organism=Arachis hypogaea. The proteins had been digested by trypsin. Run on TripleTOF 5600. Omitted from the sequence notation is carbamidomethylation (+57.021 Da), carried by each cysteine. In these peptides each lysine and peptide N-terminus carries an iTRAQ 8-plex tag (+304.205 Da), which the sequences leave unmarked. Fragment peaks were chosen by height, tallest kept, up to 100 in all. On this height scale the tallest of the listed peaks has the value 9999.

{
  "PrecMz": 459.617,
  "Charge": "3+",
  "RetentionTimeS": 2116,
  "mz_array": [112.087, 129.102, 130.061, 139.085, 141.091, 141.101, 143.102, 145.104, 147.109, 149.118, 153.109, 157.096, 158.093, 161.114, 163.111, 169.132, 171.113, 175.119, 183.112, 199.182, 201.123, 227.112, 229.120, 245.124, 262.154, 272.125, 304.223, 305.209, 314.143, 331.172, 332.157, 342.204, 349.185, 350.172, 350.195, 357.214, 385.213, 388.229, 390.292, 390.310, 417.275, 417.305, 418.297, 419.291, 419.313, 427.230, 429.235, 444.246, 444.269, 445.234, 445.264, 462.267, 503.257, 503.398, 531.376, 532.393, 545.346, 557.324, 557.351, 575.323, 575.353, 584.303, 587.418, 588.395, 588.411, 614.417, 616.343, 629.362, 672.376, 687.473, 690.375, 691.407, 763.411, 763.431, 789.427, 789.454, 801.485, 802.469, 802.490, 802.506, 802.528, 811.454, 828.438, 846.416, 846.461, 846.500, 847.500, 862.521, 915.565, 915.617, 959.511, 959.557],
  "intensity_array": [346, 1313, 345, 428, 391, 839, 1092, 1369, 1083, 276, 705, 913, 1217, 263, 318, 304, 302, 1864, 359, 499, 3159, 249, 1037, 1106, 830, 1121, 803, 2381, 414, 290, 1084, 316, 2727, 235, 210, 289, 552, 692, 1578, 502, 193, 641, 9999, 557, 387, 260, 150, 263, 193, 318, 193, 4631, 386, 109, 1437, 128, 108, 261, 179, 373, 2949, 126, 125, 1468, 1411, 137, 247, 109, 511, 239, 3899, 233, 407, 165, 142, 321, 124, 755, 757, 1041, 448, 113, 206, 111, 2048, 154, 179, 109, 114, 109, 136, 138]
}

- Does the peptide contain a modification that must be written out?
  No, nothing to report.

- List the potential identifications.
  IIGVDILSSR (confidence 0.99)

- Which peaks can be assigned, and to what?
  112.09 -> R-NH3 immonium, 129.10 -> internal-GV-CO, 157.10 -> internal-GV, 158.09 -> y1-NH3, 171.11 -> internal-IG, 175.12 -> y1, 183.11 -> internal-LS-H2O, 201.12 -> internal-LS, 229.12 -> internal-DI, 245.12 -> y2-NH3, 262.15 -> y2, 272.13 -> internal-GVD, 305.21 -> cleaved tag, 331.17 -> y3-H2O, 332.16 -> y3-NH3, 342.20 -> internal-DIL, 349.19 -> y3, 385.21 -> internal-IGVD, 390.31 -> a1, 418.30 -> b1, 429.24 -> internal-DILS, 444.25 -> y4-H2O, 445.23 -> y4-NH3, 462.27 -> y4, 503.40 -> a2, 531.38 -> b2, 557.35 -> y5-H2O, 575.35 -> y5, 588.40 -> b3, 672.38 -> y6-H2O, 687.47 -> b4, 690.38 -> y6, 789.45 -> y7, 802.49 -> b5, 828.44 -> y8-H2O, 846.46 -> y8, 915.57 -> b6, 959.56 -> y9